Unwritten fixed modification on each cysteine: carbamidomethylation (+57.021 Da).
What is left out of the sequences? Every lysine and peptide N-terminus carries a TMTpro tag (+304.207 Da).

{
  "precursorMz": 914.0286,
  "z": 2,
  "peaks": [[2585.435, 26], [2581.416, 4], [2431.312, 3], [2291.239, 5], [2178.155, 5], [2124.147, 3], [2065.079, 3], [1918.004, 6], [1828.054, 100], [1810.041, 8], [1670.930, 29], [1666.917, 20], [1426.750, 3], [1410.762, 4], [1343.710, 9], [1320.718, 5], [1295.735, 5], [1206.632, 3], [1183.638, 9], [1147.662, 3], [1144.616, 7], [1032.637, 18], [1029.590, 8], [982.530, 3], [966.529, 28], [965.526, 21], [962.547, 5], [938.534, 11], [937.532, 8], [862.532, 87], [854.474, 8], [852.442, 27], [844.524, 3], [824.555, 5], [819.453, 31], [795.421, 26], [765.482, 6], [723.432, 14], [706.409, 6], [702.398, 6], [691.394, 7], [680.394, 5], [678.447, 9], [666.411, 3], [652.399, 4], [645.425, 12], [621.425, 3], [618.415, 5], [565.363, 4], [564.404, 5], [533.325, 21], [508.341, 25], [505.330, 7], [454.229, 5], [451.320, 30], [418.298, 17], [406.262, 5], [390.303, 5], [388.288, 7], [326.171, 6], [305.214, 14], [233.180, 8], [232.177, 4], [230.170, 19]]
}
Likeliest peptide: LDFDGIPSGIGK
Estimated confidence: firm
PTMs: only the fixed ones; Intensity explained: 42%; From protein: Protein flightless-1 homolog (FLII, A0A9F2KWC3); Taxon: Python bivittatus; Precursor neutral mass: 1826.043 Da
Annotation: y6 = 862.532, y1 = 451.320, b5 = 852.442, b4 = 795.421, y2 = 508.341, b6 = 965.526, b2 = 533.325, y8 = 1032.637, b1 = 418.298, tag ion = 305.214, y4 = 678.447, a6 = 937.532, a2 = 505.330, y5 = 765.482, b3 = 680.394, a1 = 390.303, a3 = 652.399, y3 = 621.425, y6-H2O = 844.524, y9 = 1147.662, b9 = 1206.632

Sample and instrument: organism=Python bivittatus. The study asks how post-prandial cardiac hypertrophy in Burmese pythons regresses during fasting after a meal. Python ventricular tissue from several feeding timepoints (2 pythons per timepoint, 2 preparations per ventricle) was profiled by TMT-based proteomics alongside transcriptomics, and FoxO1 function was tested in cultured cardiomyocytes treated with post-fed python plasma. Recorded for this sample: material: heart ventricle tissue; mixed: pooled feeding timepoints (TMT multiplex). Digestion: trypsin. Source instrument: Q Exactive HF-X. The software merged each recognised isotope cluster into one peak at charge 1.